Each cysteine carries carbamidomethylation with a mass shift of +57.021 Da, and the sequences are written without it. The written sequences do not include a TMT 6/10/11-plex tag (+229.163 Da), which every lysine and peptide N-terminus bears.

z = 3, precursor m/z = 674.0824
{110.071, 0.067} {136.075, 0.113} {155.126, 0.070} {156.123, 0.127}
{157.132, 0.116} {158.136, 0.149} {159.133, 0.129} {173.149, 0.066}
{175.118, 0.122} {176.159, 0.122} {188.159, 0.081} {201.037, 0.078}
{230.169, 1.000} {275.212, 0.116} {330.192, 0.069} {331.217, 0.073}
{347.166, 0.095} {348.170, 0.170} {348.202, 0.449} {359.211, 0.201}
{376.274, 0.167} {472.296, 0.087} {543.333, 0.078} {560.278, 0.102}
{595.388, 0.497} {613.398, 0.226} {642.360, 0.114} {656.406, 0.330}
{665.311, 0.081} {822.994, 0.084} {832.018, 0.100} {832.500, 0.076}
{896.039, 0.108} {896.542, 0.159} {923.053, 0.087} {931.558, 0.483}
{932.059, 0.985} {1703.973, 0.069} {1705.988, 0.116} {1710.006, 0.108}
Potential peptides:
  ELAEKEKEK [90%]
Formula: C79[13C]16H162N16[15N]4O26
Monoisotopic mass: 2019.2387 Da
Intensity explained: 23%
Cleavages seen: 4 of 8
Protein match: Moesin (Msn, P26041)
Organism: Mus musculus
Order taken from the database: E4-E8
Annotation: 230.17 cleaved tag, 359.21 b1, 376.27 y1, 472.30 b2, 822.99 b8 2+, 543.33 b3, 331.22 a1

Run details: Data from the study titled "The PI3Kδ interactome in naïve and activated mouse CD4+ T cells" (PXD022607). Organism: Mus musculus. The sample: material: CD4+ T cell blasts; extract: streptavidin affinity purification; mixed: p110δ-AviTag vs control pull-down, unstimulated vs TCR-stimulated. The protein sample was treated with trypsin for digestion. MS2 spectra: HCD, acquired on Q Exactive Plus.